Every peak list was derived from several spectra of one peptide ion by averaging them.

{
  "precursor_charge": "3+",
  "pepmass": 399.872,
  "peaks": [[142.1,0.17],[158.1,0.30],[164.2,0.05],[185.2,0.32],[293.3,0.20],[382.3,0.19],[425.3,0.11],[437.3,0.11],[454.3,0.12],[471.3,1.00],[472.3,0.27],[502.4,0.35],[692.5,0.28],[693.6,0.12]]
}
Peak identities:
y4: 502.4
b4: 471.3
y1-NH3: 158.1
b4+i: 472.3
Putative peptide: AFHDPQLDVR - 60%

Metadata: Source organism: Zea mays. Note that fragmentation was by HCD. Fragments were measured at unit resolution, so match them within 0.5 m/z.